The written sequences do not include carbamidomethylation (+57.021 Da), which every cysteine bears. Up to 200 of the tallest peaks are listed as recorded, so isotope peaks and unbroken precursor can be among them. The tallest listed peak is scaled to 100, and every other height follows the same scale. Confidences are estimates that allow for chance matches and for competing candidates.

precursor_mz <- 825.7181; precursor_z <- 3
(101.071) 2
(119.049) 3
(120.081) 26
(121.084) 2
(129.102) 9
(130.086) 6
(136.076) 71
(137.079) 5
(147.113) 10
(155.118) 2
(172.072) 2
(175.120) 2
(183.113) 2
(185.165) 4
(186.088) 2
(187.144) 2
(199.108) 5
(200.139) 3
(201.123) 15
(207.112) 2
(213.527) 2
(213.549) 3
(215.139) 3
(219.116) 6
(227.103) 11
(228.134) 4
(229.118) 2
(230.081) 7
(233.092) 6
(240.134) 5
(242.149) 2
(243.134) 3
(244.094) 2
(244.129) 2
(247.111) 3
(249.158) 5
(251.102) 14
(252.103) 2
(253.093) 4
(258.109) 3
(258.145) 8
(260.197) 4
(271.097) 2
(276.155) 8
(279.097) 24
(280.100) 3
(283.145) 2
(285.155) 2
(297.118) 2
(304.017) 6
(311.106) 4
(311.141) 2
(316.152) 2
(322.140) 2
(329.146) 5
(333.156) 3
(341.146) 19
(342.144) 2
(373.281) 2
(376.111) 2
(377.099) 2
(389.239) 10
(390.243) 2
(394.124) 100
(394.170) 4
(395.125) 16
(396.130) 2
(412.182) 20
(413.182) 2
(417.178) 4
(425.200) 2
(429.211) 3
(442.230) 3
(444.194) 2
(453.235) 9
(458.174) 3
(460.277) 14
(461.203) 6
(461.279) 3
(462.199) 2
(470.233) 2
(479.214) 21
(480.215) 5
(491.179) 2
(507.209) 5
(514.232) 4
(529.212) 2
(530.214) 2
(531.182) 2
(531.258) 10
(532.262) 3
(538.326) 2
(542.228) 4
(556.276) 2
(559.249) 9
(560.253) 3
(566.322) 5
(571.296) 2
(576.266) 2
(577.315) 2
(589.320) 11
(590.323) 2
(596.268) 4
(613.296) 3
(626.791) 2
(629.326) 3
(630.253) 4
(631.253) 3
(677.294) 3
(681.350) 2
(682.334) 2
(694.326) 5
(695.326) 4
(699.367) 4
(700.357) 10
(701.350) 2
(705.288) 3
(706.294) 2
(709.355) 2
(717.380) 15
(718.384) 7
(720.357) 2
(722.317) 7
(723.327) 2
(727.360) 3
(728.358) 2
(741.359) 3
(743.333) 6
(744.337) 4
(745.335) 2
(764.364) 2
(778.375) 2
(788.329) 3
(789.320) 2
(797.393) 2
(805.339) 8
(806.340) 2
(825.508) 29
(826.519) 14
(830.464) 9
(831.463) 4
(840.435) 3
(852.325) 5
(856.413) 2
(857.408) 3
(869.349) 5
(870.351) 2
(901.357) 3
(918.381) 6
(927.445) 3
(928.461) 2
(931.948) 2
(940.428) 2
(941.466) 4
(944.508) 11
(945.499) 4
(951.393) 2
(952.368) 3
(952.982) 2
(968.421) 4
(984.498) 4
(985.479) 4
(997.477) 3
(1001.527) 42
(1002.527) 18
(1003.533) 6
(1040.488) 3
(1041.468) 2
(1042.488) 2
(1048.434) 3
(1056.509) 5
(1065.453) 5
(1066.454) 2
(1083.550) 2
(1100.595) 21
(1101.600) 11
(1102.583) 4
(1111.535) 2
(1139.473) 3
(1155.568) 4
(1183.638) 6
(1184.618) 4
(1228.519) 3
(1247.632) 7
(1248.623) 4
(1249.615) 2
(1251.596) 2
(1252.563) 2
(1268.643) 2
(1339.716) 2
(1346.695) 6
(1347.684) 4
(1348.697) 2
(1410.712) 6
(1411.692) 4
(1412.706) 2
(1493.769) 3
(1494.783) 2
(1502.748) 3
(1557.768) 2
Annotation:
147.113	y1
276.155	y2
389.239	y3
460.277	y4
589.320	y5
717.380	y6
830.464	y7
944.508	y8
1001.527	y9
1100.595	y10
1247.632	y11
1557.768	y13
279.097	b2
394.124	b3
507.209	b4
918.381	b8
1065.453	b9
1228.519	b10
129.102	y1-H2O
130.086	y1-NH3
258.145	y2-H2O
699.367	y6-H2O
700.357	y6-NH3
984.498	y9-NH3
1183.638	y11-CH4SO
1346.695	y12-CH4SO
1493.769	y13-CH4SO
927.445	y16-H2O++
376.111	b3-H2O
901.357	b8-NH3
1048.434	b9-NH3
251.102	a2
479.214	a4
172.072	int(GN)
186.088	int(NA)
199.108	int(PE-CO)
200.139	int(NI-CO)
201.123	int(DI-CO)
215.139	int(LE-CO)
219.116	int(M[+15.9949]V-CO)
227.103	int(PE)
228.134	int(NI)
229.118	int(DI)
242.149	int(IQ)
243.134	int(LE)
244.094	int(EN)
247.111	int(M[+15.9949]V)
258.109	int(QE)
283.145	int(FY-CO)
285.155	int(GNI)
311.106	int(YM[+15.9949])
311.141	int(FY)
329.146	int(QEA)
333.156	int(NAF)
341.146	int(PEN)
412.182	int(PENA)
442.230	int(IQEA)
458.174	int(FYM[+15.9949])
462.199	int(ENAF)
529.212	int(AFYM[+15.9949])
559.249	int(PENAF)
722.317	int(PENAFY)
101.071	Imm-Q
120.081	Imm-F
136.076	Imm-Y
121.084	Imm-F isotope
137.079	Imm-Y isotope
252.103	a2 isotope
280.100	b2 isotope
390.243	y3 isotope
395.125	b3 isotope
396.130	b3 2nd isotope
413.182	int(PENA) isotope
461.279	y4 isotope
480.215	a4 isotope
560.253	int(PENAF) isotope
590.323	y5 isotope
718.384	y6 isotope
831.463	y7 isotope
1002.527	y9 isotope
1003.533	y9 2nd isotope
1066.454	b9 isotope
1101.600	y10 isotope
1494.783	y13-CH4SO isotope
Best match: YDDIPENAFYM[+15.9949]VGNIQEALEK (confidence 0.99)
Modifications: oxidation on M11
Molecular formula: C110H163N25O38S
Monoisotopic mass: 2474.1312 Da
Mass error: +0.5 ppm
Explained intensity: 65%
Protein match: ATP synthase subunit beta (atpD, A0AAI8QH18)
Organism: Helicobacter cinaedi
Measured neutral mass: 2474.132 Da
Stretches of unproven order: Y1-D2, P5-A8

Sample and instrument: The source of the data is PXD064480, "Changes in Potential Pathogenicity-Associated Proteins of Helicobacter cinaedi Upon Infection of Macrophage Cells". Sample origin: Helicobacter cinaedi CCUG 18818 = ATCC BAA-847. Recorded for this sample: strain: ATCC BAA-847. Digested with trypsin. Instrument = Q Exactive HF.